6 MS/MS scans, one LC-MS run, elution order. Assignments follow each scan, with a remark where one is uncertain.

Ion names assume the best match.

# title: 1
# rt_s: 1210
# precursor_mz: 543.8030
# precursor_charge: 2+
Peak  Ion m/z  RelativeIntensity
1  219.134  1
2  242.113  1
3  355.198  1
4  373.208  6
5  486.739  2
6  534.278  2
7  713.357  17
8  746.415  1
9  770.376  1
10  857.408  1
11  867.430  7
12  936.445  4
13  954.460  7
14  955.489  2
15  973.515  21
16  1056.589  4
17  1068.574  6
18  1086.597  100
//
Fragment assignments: 1086.597 [prec]; 955.489 [b9]; 746.415 [y7]
Best hit: SPRAQATSRL (prob. 60%) or other (prob. 40%)

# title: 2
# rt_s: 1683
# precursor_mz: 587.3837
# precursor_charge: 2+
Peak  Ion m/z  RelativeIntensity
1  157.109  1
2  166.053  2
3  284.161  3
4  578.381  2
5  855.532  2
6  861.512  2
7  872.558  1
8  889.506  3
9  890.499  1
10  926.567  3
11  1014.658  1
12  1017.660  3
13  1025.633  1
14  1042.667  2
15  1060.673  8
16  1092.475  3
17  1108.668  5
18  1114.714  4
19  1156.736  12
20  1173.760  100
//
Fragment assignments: 1173.760 [prec]; 1017.660 [y9]; 926.567 [b8-NH3]; 578.381 [prec-H2O(2+)]; 1042.667 [b9]; 855.532 [b7-NH3]; 872.558 [b7]; 1025.633 [b9-NH3]
Best hit: RPVLIHRAVL (prob. 90%)
Modifications: none
Formula: C54H96N18O11
Matched intensity: 72%
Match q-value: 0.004
Protein: Threonine--tRNA ligase, mitochondrial (TARS2, Q9BW92)
Protein's organism: Homo sapiens
Stretches of unproven order: P2-R7, A8-V9

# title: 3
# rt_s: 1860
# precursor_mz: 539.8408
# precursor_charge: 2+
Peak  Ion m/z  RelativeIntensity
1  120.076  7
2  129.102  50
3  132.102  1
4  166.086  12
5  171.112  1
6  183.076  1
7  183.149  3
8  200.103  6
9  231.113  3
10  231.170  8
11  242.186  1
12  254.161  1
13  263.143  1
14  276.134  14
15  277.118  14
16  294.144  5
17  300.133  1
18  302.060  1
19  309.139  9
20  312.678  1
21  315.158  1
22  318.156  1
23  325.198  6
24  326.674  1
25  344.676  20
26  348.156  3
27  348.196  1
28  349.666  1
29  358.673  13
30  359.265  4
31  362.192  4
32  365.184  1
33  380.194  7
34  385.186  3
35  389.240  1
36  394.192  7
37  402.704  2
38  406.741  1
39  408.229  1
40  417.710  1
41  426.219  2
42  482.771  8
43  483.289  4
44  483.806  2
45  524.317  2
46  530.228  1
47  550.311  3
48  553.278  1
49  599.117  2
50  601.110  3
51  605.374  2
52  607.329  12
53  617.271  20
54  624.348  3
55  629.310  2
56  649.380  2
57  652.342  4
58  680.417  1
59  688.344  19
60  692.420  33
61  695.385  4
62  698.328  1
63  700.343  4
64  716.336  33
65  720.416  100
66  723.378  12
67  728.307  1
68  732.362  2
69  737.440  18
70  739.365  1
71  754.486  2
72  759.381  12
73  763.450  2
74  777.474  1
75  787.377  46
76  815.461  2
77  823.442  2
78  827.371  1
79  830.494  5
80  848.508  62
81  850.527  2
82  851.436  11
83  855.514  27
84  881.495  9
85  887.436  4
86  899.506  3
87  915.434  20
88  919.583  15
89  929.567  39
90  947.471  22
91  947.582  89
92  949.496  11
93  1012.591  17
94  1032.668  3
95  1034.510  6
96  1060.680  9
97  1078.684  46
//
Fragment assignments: 720.416 [b8]; 947.582 [b10]; 848.508 [b9]; 929.567 [b10-H2O]; 692.420 [a8]; 919.583 [a10]; 607.329 [b7]; 231.170 [y2]; 325.198 [b3]; 830.494 [b9-H2O]; 359.265 [y3]; 550.311 [b6]; 524.317 [PGAGLK internal]; 754.486 [y8]; 132.102 [y1]
Best hit: APRPGAGLKVL (prob. 99%)
Modifications: none
Formula: C49H87N15O12
Matched intensity: 38%
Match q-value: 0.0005
Protein: DNA repair-scaffolding protein (SPIDR, Q14159)
Protein's organism: Homo sapiens
Stretches of unproven order: A1-R3, P4-A6
Apparently also in the isolation window: SPREM[+15.9949]VAQF, 2+, precursor 540.76. Ions: 166.086 [y1]; 294.144 [y2]; 365.184 [y3]; 617.271 [b5]; 716.336 [b6]; 787.377 [b7]; 915.434 [b8]

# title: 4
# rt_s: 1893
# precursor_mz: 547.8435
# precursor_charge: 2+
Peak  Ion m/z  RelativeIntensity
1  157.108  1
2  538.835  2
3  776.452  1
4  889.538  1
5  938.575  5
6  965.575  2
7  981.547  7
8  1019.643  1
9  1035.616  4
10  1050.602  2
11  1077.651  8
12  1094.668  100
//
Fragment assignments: 938.575 [y10]; 538.835 [prec-H2O(2+)]; 889.538 [b9-NH3]; 776.452 [b8-NH3]; 1019.643 [b10]
Best hit: RPAALRGALLG (prob. 60%) or other (prob. 40%)

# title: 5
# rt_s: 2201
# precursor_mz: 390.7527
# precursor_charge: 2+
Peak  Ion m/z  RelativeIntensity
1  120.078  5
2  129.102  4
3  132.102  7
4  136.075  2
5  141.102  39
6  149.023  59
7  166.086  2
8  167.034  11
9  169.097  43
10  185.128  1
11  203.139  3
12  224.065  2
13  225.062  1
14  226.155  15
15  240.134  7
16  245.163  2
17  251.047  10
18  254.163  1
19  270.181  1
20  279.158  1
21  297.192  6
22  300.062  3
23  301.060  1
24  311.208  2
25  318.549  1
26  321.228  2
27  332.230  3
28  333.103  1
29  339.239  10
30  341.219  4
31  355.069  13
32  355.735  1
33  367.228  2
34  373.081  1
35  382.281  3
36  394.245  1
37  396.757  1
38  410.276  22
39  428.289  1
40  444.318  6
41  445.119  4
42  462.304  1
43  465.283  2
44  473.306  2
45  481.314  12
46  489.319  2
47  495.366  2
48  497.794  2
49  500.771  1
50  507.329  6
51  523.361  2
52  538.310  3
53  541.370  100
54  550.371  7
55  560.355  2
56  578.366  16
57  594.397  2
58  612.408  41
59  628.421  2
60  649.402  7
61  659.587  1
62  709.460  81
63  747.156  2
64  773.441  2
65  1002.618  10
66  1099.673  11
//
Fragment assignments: 541.370 [y5]; 709.460 [y7]; 169.097 [b2]; 612.408 [y6]; 141.102 [a2]; 410.276 [APKL internal]; 578.366 [b6]; 226.155 [PK internal]; 339.239 [PKL internal]; 649.402 [b7]; 132.102 [y1]; 550.371 [a6]; 240.134 [b3]; 297.192 [APK internal]; 444.318 [y4]; 507.329 [PAPKL internal]; 203.139 [y2]; 465.283 [b5]; 560.355 [b6-H2O]; 185.128 [y2-H2O]; 394.245 [PAPK internal]
Best hit: APAPKLAL (prob. 99%)
Modifications: none
Formula: C37H65N9O9
Matched intensity: 67%
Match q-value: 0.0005
Protein: Intersectin-1 (ITSN1, Q15811)
Protein's organism: Homo sapiens
Stretches of unproven order: none

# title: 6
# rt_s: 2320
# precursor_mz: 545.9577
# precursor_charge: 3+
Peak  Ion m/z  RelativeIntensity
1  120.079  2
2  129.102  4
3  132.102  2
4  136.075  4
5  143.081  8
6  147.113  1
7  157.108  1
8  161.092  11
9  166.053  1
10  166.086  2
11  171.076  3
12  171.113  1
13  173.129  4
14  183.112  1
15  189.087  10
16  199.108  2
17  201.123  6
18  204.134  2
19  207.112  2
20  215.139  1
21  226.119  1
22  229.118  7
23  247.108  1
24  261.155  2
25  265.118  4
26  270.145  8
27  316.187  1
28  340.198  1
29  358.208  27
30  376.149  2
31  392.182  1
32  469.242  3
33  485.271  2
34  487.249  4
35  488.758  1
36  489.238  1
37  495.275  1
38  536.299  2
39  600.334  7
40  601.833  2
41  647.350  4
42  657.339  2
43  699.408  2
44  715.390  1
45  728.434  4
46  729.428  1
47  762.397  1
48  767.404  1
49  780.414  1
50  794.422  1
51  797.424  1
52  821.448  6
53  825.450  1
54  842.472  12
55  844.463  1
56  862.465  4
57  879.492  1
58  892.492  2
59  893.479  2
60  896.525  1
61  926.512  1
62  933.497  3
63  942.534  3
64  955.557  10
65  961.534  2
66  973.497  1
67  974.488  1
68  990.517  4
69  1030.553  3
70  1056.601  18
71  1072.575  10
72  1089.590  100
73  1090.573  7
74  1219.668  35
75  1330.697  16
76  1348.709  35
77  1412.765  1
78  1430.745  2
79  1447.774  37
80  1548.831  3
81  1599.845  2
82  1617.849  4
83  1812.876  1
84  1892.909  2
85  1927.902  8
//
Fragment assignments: 1447.774 [y13]; 1219.668 [y11]; 1348.709 [y12]; 358.208 [y4]; 1056.601 [y10]; 1330.697 [y12-H2O]; 842.472 [y8]; 161.092 [a2]; 189.087 [b2]; 955.557 [y9]; 270.145 [b3-H2O]; 600.334 [y6]; 229.118 [VE internal]; 201.123 [TV internal]; 265.118 [YT internal]; 487.249 [y5]; 728.434 [y7]; 173.129 [TV-CO internal]; 136.075 [immonium Y]; 129.102 [y1-H2O]; 171.076 [b2-H2O]; 469.242 [y5-H2O]; 1548.831 [y14]; 261.155 [y3]; 1430.745 [y13-NH3]; 204.134 [y2]; 485.271 [NKLE internal]; 340.198 [y4-H2O]; 247.108 [YT-H2O internal]; 825.450 [y8-NH3]; 215.139 [TL internal]; 715.390 [y13-H2O(2+)]; 183.112 [TV-H2O internal]; 392.182 [VEY internal]; 147.113 [y1]
Best hit: STVEYTLNKLEPGGK (prob. 99%)
Modifications: none
Formula: C72H118N18O25
Matched intensity: 57%
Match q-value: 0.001
Protein: Sortilin-related receptor (SORL1, Q92673)
Protein's organism: Homo sapiens
Stretches of unproven order: none

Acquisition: The sample was prepared from Homo sapiens. Sample details: strain: C1R.B*07:02; material: B-lymphoblastoid cells; genotype: transfected with HLA-B*07:02; treatment: uninfected; extract: HLA class I peptides immunopurified with W6/32 antibody; fraction: pool 7. No protease was used to prepare these peptides. Tandem mass spectra were obtained on Q Exactive.